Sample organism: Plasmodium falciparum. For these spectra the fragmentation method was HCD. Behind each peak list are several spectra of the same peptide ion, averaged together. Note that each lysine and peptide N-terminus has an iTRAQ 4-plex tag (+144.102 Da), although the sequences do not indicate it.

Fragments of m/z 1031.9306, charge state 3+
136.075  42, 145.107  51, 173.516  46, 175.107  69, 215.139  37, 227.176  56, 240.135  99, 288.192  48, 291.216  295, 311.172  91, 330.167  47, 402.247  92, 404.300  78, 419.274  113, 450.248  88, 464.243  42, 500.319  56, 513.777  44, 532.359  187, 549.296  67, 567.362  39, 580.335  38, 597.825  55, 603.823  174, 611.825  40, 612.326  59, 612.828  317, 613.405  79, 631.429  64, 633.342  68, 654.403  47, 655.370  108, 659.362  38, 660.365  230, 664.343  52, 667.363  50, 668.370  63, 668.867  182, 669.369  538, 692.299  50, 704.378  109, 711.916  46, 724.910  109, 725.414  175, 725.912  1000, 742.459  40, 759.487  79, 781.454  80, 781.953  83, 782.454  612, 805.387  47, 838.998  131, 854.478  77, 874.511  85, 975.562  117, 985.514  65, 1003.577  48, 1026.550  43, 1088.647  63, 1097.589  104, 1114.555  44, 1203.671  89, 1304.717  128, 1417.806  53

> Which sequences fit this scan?
YAAVDKNSSILLILTDLTDQVIQK - high, 99%

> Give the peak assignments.
m/z 136.08: imm(Y)
m/z 145.11: tag ion
m/z 215.14: int LT
m/z 227.18: int IL
m/z 291.22: y1
m/z 330.17: int LTD
m/z 402.25: y2-NH3
m/z 419.27: y2
m/z 450.25: b3
m/z 532.36: y3
m/z 603.82: b9-H2O²⁺
m/z 612.83: b9²⁺
m/z 631.43: y4
m/z 660.37: b10-H2O²⁺
m/z 664.34: b5
m/z 669.37: b10²⁺
m/z 725.91: b11²⁺
m/z 742.46: y5-NH3
m/z 759.49: y5
m/z 782.45: b12²⁺
m/z 839.00: b13²⁺
m/z 874.51: y6
m/z 975.56: y7
m/z 1003.58: b16²⁺
m/z 1088.65: y8
m/z 1203.67: y9
m/z 1304.72: y10
m/z 1417.81: y11

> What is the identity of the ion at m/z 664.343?
That peak, m/z 664.343, is b5: the first 5 residues (YAAVD), charge 1+.